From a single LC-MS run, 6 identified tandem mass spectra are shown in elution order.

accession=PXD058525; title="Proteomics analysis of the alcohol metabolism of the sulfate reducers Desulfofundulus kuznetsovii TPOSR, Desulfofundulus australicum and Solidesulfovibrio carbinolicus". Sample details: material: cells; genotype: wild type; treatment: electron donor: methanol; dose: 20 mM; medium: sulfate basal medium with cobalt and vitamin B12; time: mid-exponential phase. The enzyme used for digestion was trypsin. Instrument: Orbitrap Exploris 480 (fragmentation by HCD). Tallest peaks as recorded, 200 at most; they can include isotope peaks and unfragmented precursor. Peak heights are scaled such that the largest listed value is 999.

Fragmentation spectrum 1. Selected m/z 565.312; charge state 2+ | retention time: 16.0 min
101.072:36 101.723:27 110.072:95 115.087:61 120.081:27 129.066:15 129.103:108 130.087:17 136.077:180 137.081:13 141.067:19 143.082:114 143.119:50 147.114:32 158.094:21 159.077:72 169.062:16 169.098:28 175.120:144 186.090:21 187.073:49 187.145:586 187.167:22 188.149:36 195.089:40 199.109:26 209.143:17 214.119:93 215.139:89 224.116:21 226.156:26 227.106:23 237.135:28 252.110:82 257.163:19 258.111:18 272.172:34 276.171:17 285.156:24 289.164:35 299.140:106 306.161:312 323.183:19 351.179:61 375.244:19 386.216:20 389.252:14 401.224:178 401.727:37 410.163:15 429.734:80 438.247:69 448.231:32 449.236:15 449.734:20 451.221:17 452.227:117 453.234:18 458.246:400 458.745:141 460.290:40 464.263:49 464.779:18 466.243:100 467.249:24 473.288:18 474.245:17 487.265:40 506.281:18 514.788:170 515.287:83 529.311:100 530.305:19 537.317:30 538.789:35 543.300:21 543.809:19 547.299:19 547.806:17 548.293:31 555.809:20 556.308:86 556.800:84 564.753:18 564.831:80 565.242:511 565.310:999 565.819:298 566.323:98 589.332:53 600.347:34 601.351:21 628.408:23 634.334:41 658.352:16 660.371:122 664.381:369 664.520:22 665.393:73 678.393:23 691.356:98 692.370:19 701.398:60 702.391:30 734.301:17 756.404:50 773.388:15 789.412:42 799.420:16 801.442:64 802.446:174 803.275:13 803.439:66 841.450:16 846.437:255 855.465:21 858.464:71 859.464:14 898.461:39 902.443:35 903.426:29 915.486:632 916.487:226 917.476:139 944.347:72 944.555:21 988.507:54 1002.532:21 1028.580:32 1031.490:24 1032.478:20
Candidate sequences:
#1 TLGGHVLYNR [99%]
Modifications: none | Formula: C50H80N16O14 | Residues whose order the peaks leave open: V6-L7
Fragment matches: 175.120 [y1], 289.164 [y2], 452.227 [y3], 664.381 [y5], 801.442 [y6], 401.224 [y6 2+], 858.464 [y7], 429.734 [y7 2+], 915.486 [y8], 458.246 [y8 2+], 514.788 [y9 2+], 215.139 [b2], 466.243 [b5], 678.393 [b7], 158.094 [y1-NH3], 898.461 [y8-NH3], 449.734 [y8-NH3 2+], 506.281 [y9-NH3 2+], 448.231 [b5-H2O], 547.299 [b6-H2O], 187.145 [a2], 438.247 [a5], 556.308 [parent-H2O 2+], 556.800 [parent-NH3 2+], 565.310 [parent 2+], 195.089 [int GH], 209.143 [int HV-CO], 237.135 [int HV], 252.110 [int GGH], 351.179 [int GGHV], 110.072 [imm H], 136.077 [imm Y], 137.081 [imm Y iso1], 188.149 [a2 iso1], 401.727 [y6 2+ iso1], 449.236 [b5-H2O iso1], 453.234 [y3 iso1], 458.745 [y8 2+ iso1], 467.249 [b5 iso1], 515.287 [y9 2+ iso1], 859.464 [y7 iso1], 916.487 [y8 iso1]

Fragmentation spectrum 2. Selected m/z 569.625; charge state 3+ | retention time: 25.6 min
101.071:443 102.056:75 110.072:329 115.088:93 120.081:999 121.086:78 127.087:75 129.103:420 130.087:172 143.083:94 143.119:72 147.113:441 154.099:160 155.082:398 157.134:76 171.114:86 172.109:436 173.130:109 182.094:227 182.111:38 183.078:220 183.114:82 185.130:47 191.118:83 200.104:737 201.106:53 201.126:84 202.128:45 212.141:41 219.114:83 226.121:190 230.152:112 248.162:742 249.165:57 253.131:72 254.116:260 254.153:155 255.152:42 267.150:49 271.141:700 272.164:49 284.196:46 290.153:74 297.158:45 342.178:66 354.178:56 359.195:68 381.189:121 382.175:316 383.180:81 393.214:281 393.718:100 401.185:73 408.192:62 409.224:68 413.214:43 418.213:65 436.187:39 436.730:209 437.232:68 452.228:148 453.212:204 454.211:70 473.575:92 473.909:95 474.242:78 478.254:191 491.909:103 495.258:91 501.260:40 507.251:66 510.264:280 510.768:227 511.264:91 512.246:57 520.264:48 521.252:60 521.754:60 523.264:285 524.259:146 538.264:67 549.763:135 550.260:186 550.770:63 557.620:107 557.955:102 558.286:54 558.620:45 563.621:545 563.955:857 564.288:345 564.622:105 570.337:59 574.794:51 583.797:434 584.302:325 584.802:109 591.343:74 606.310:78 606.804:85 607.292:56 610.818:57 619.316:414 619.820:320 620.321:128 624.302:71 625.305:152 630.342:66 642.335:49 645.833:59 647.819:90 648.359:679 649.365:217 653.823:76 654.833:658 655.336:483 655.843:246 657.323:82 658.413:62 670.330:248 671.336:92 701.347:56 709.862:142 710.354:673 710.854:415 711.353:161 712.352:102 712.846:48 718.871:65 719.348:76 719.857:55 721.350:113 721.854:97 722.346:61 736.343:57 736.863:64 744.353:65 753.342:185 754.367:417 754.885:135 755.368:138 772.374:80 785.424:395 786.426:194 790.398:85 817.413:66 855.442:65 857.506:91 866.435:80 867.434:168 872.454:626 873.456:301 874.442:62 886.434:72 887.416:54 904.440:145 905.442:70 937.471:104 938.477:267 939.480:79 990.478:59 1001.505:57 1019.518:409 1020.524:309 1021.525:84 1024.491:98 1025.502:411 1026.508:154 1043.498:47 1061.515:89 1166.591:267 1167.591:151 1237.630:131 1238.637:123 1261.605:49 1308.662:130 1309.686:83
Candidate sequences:
#1 QAAQAAFFSHGLTETK [99%]
Modifications: none | Formula: C76H115N21O24 | Residues whose order the peaks leave open: Q1-A2, T13-E14
Fragment matches: 147.113 [y1], 248.162 [y2], 478.254 [y4], 591.343 [y5], 648.359 [y6], 785.424 [y7], 393.214 [y7 2+], 872.454 [y8], 436.730 [y8 2+], 1019.518 [y9], 510.264 [y9 2+], 1166.591 [y10], 583.797 [y10 2+], 1237.630 [y11], 619.316 [y11 2+], 1308.662 [y12], 654.833 [y12 2+], 718.871 [y13 2+], 200.104 [b2], 271.141 [b3], 129.103 [y1-H2O], 130.087 [y1-NH3], 230.152 [y2-H2O], 359.195 [y3-H2O], 630.342 [y6-H2O], 1001.505 [y9-H2O], 501.260 [y9-H2O 2+], 574.794 [y10-H2O 2+], 645.833 [y12-H2O 2+], 709.862 [y13-H2O 2+], 710.354 [y13-NH3 2+], 182.094 [b2-H2O], 183.078 [b2-NH3], 253.131 [b3-H2O], 254.116 [b3-NH3], 381.189 [b4-H2O], 382.175 [b4-NH3], 452.228 [b5-H2O], 453.212 [b5-NH3], 523.264 [b6-H2O], 670.330 [b7-H2O], 817.413 [b8-H2O], 904.440 [b9-H2O], 521.252 [b10-H2O 2+], 549.763 [b11-H2O 2+], 550.260 [b11-NH3 2+], 606.310 [b12-H2O 2+], 606.804 [b12-NH3 2+], 657.323 [b13-NH3 2+], 721.350 [b14-H2O 2+], 772.374 [b15-NH3 2+], 101.071 [a1], 172.109 [a2], 563.621 [parent-H2O 3+], 563.955 [parent-NH3 3+], 115.088 [int AA-CO], 143.083 [int AA], 143.119 [int GL-CO], 171.114 [int GL], 191.118 [int AF-CO], 219.114 [int AF], 290.153 [int AAF], 342.178 [int AAQA], 409.224 [int HGLT], 418.213 [int QAAF], 102.056 [imm E], 110.072 [imm H], 120.081 [imm F], 121.086 [imm F iso1], 201.106 [b2 iso1], 249.165 [y2 iso1], 383.180 [b4-NH3 iso1], 393.718 [y7 2+ iso1], 437.232 [y8 2+ iso1], 510.768 [y9 2+ iso1], 511.264 [y9 2+ iso2], 521.754 [b10-H2O 2+ iso1], 564.288 [parent-NH3 3+ iso1], 564.622 [parent-NH3 3+ iso2], 584.302 [y10 2+ iso1], 584.802 [y10 2+ iso2], 619.820 [y11 2+ iso1], 620.321 [y11 2+ iso2], 649.365 [y6 iso1], 655.336 [y12 2+ iso1], 655.843 [y12 2+ iso2], 671.336 [b7-H2O iso1], 710.854 [y13-NH3 2+ iso1], 711.353 [y13-NH3 2+ iso2], 721.854 [b14-H2O 2+ iso1], 786.426 [y7 iso1], 873.456 [y8 iso1], 905.442 [b9-H2O iso1], 1020.524 [y9 iso1], 1021.525 [y9 iso2], 1167.591 [y10 iso1], 1238.637 [y11 iso1]
Another precursor seems to contribute: ISALEEFNSK (2+), giving 201.126 [b2], 272.164 [b3], 495.258 [y4], 624.302 [y5], 753.342 [y6], 790.398 [b7], 866.435 [y7], 937.471 [y8]

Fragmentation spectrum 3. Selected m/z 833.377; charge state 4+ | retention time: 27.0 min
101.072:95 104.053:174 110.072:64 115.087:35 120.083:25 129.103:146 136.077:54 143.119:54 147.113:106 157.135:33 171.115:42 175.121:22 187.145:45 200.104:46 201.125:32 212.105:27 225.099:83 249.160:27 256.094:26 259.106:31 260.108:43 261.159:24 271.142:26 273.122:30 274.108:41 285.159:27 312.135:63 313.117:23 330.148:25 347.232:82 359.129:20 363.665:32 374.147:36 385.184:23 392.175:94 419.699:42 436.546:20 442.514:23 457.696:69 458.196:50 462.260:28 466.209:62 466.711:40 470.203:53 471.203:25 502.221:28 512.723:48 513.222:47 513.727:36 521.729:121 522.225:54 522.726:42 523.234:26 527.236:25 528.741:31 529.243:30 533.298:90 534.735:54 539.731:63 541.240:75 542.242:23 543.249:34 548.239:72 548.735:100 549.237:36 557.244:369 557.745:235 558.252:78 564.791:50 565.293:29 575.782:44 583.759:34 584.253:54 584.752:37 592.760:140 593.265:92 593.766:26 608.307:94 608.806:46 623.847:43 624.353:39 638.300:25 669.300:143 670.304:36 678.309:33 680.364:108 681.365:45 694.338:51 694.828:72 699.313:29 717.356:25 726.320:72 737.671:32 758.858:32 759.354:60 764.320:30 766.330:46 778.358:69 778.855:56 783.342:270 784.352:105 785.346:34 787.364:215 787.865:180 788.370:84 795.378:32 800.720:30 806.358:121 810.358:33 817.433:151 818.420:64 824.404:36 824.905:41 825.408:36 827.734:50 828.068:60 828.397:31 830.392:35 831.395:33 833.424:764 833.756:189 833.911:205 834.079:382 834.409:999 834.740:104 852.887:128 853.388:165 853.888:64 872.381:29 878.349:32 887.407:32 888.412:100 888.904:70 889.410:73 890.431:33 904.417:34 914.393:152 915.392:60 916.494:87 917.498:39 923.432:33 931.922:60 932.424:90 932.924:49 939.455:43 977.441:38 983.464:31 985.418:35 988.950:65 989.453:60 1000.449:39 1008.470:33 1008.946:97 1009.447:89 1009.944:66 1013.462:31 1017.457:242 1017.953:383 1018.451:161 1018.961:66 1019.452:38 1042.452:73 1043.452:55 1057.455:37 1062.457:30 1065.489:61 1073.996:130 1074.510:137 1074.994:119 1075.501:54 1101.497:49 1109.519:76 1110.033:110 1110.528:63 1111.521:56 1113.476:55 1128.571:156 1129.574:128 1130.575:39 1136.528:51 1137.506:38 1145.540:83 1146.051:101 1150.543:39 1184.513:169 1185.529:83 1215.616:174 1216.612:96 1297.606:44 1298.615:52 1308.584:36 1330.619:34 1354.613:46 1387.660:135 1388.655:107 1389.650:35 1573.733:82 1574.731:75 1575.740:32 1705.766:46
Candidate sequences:
#1 SHSSAAQGGMQAALGNSAMGEGDSPDVHFADTVK [99%]
Modifications: none | Formula: C136H212N42O52S2 | Residues whose order the peaks leave open: S1-H2, S4-A5, P25-D26, T32-V33
Fragment matches: 147.113 [y1], 347.232 [y3], 462.260 [y4], 533.298 [y5], 680.364 [y6], 817.433 [y7], 916.494 [y8], 1128.571 [y10], 564.791 [y10 2+], 1215.616 [y11], 608.307 [y11 2+], 1330.619 [y12], 1387.660 [y13], 694.338 [y13 2+], 758.858 [y14 2+], 1573.733 [y15], 787.364 [y15 2+], 852.887 [y16 2+], 888.412 [y17 2+], 931.922 [y18 2+], 988.950 [y19 2+], 1017.457 [y20 2+], 1073.996 [y21 2+], 1109.519 [y22 2+], 225.099 [b2], 312.135 [b3], 470.203 [b5], 541.240 [b6], 669.300 [b7], 726.320 [b8], 363.665 [b8 2+], 783.342 [b9], 392.175 [b9 2+], 914.393 [b10], 457.696 [b10 2+], 1042.452 [b11], 521.729 [b11 2+], 1113.476 [b12], 557.244 [b12 2+], 1184.513 [b13], 592.760 [b13 2+], 1297.606 [b14], 1354.613 [b15], 778.358 [b17 2+], 129.103 [y1-H2O], 1008.946 [y20-NH3 2+], 1065.489 [y21-NH3 2+], 1136.528 [y23-NH3 2+], 766.330 [b9-NH3], 512.723 [b11-H2O 2+], 548.239 [b12-H2O 2+], 548.735 [b12-NH3 2+], 583.759 [b13-H2O 2+], 584.253 [b13-NH3 2+], 143.119 [int LG-CO], 171.115 [int LG], 200.104 [int AQ], 201.125 [int TV], 259.106 [int GNS], 260.108 [int MQ], 271.142 [int AAQ], 273.122 [int NSA], 285.159 [int LGN], 471.203 [int HFAD], 101.072 [imm Q], 104.053 [imm M], 110.072 [imm H], 120.083 [imm F], 458.196 [b10 2+ iso1], 513.222 [b11-H2O 2+ iso1], 513.727 [b11-H2O 2+ iso2], 542.242 [b6 iso1], 549.237 [b12-NH3 2+ iso1], 557.745 [b12 2+ iso1], 558.252 [b12 2+ iso2], 565.293 [y10 2+ iso1], 584.752 [b13-NH3 2+ iso1], 593.265 [b13 2+ iso1], 593.766 [b13 2+ iso2], 608.806 [y11 2+ iso1], 670.304 [b7 iso1], 681.365 [y6 iso1], 778.855 [b17 2+ iso1], 784.352 [b9 iso1], 787.865 [y15 2+ iso1], 788.370 [y15 2+ iso2], 853.388 [y16 2+ iso1], 853.888 [y16 2+ iso2], 915.392 [b10 iso1], 917.498 [y8 iso1], 932.424 [y18 2+ iso1], 932.924 [y18 2+ iso2], 989.453 [y19 2+ iso1], 1009.447 [y20-NH3 2+ iso1], 1009.944 [y20-NH3 2+ iso2], 1017.953 [y20 2+ iso1], 1018.451 [y20 2+ iso2], 1018.961 [y20 2+ iso3], 1043.452 [b11 iso1], 1129.574 [y10 iso1], 1130.575 [y10 iso2], 1216.612 [y11 iso1], 1298.615 [b14 iso1], 1388.655 [y13 iso1], 1389.650 [y13 iso2], 1574.731 [y15 iso1], 1575.740 [y15 iso2]

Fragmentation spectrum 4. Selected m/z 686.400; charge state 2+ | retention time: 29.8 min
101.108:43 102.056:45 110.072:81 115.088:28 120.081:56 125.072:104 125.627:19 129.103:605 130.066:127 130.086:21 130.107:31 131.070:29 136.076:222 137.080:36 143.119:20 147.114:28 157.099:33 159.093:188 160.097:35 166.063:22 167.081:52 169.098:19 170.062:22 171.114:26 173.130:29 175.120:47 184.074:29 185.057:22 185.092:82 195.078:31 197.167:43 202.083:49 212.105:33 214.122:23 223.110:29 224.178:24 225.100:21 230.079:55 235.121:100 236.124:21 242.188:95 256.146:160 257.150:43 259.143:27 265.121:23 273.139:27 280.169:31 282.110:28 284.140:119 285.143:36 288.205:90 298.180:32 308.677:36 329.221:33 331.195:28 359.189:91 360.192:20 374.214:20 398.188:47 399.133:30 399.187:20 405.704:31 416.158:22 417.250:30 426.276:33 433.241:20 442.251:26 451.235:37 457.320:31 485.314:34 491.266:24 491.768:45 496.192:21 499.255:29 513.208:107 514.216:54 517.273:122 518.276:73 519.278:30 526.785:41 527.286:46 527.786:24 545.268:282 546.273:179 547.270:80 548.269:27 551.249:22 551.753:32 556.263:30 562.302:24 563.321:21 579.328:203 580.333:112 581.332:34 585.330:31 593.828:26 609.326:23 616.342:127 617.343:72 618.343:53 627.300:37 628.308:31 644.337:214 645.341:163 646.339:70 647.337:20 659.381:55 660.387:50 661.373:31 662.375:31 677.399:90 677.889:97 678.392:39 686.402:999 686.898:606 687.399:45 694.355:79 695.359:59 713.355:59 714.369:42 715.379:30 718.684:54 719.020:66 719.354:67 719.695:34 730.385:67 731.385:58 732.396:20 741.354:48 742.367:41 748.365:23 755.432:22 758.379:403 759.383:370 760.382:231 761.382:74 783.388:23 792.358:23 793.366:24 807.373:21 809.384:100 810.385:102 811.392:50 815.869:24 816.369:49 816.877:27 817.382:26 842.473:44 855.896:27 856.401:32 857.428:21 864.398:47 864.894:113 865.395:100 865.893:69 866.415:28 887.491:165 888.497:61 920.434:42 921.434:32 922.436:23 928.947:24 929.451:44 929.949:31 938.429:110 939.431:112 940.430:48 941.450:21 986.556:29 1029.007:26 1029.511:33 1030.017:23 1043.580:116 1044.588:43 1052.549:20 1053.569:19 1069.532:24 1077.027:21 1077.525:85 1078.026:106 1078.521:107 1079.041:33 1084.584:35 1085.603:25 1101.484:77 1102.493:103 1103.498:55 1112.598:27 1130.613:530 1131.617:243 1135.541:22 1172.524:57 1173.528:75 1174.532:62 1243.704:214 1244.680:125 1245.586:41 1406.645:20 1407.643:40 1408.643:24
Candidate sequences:
#1 KLSGVEVLEEIR [99%]
Modifications: none | Formula: C60H106N16O20 | Residues whose order the peaks leave open: E6-V7, L8-E9
Fragment matches: 175.120 [y1], 288.205 [y2], 417.250 [y3], 659.381 [y5], 887.491 [y7], 986.556 [y8], 1043.580 [y9], 1130.613 [y10], 1243.704 [y11], 242.188 [b2], 329.221 [b3], 485.314 [b5], 1084.584 [b10], 1112.598 [y10-H2O], 224.178 [b2-H2O], 101.108 [a1], 457.320 [a5], 677.399 [parent-H2O 2+], 677.889 [parent-NH3 2+], 686.402 [parent 2+], 102.056 [imm E], 678.392 [parent-NH3 2+ iso1], 686.898 [parent 2+ iso1], 687.399 [parent 2+ iso2], 888.497 [y7 iso1], 1044.588 [y9 iso1], 1131.617 [y10 iso1]
Another precursor seems to contribute: RAMWVNPWNDPSIKPHSYAAYEDDFREK (5+), giving 147.114 [y1], 359.189 [b3], 545.268 [b4], 579.328 [y4], 644.337 [b5], 694.355 [y5], 758.379 [b6], 809.384 [y6], 938.429 [y7], 1172.524 [y9]

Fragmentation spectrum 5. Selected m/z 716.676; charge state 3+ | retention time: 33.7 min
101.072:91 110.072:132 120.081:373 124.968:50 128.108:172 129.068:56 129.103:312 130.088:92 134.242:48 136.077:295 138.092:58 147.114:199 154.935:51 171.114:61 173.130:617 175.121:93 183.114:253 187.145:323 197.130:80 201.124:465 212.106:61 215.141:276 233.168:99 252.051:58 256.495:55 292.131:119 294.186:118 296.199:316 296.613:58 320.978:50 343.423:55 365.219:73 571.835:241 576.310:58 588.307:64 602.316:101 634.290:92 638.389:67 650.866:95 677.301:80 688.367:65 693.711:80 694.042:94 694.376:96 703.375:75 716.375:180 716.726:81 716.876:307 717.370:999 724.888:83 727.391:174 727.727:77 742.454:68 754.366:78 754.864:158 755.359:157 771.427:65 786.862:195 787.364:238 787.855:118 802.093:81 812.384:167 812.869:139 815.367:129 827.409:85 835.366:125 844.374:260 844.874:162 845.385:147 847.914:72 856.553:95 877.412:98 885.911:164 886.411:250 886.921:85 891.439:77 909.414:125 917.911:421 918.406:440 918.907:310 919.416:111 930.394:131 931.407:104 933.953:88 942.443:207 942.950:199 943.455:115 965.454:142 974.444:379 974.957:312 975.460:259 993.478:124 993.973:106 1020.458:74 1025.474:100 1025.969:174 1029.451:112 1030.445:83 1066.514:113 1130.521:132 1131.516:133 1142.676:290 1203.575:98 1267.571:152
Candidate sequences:
#1 VTLFDGTFHTVDSSEM(ox)AFK [99%]
Modifications: oxidation on M16 | Formula: C96H142N22O32S | Residues whose order the peaks leave open: V1-T2, G6-F8, E15-M16
Fragment matches: 147.114 [y1], 294.186 [y2], 365.219 [y3], 183.114 [y3 2+], 815.367 [y7], 930.394 [y8], 1029.451 [y9], 1130.521 [y10], 1267.571 [y11], 634.290 [y11 2+], 786.862 [y14 2+], 844.374 [y15 2+], 917.911 [y16 2+], 974.444 [y17 2+], 201.124 [b2], 576.310 [b5], 754.366 [b14 2+], 129.103 [y1-H2O], 130.088 [y1-NH3], 1066.514 [y10-CH4SO], 1203.575 [y11-CH4SO], 754.864 [y14-CH4SO 2+], 835.366 [y15-H2O 2+], 885.911 [y16-CH4SO 2+], 965.454 [y17-H2O 2+], 296.199 [b3-H2O], 173.130 [a2], 187.145 [int TL-CO], 197.130 [int TL-H2O], 215.141 [int TL], 110.072 [imm H], 120.081 [imm F], 755.359 [y14-CH4SO 2+ iso1], 787.364 [y14 2+ iso1], 844.874 [y15 2+ iso1], 886.411 [y16-CH4SO 2+ iso1], 918.406 [y16 2+ iso1], 918.907 [y16 2+ iso2], 919.416 [y16 2+ iso3], 1131.516 [y10 iso1]

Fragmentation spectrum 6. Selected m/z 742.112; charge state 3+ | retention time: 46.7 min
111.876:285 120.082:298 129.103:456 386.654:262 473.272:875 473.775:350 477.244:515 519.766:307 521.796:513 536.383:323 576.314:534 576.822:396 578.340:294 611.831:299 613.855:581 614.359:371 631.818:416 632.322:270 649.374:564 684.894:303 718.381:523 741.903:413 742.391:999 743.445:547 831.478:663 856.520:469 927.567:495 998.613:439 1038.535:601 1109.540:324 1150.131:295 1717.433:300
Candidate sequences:
#1 RLAHLPADAPLAAALAELALAR [90%]
Modifications: none | Formula: C100H170N30O27 | Residues whose order the peaks leave open: R1-A9, L15-R22
Fragment matches: 856.520 [y8], 927.567 [y9], 998.613 [y10], 473.272 [b9 2+], 521.796 [b10 2+], 578.340 [b11 2+], 613.855 [b12 2+], 649.374 [b13 2+], 684.894 [b14 2+], 473.775 [b9 2+ iso1], 614.359 [b12 2+ iso1]